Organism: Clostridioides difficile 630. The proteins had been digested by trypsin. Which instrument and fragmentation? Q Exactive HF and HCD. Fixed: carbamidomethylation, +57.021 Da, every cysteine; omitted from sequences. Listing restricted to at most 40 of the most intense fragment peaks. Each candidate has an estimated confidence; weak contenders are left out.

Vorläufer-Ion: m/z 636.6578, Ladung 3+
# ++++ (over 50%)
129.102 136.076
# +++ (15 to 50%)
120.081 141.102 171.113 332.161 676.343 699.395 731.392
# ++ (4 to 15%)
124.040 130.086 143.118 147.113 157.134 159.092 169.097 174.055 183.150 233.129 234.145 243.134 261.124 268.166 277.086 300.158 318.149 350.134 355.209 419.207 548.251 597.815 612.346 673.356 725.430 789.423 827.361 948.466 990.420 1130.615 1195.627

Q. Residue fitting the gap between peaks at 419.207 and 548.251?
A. A residue mass of 129.043, that of glutamate (E), matches the observed gap of 129.044.

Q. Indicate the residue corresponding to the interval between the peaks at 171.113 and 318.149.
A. Taking the difference yields 147.036, in agreement with methionine (M) with oxidation, residue mass 147.035.

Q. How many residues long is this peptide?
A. Residue count: 16.

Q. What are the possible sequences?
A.
1. LGM[+15.9949]EPAVYELLKEPM[+15.9949]R, 0.99

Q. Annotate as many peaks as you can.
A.
immonium Y 136.076
y12²⁺ 731.392
y12-CH4SO²⁺ 699.395
b2 171.113
y5 676.343
y3 419.207
y4 548.251
b3 318.149
y6 789.423
internal-PAV 268.166
y9-CH4SO 1130.615
a2 143.118
y5-CH4SO 612.346
y9²⁺ 597.815
y3-CH4SO 355.209
y6-CH4SO 725.430
internal-PAVYEL 673.356

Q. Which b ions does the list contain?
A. b2 and b3.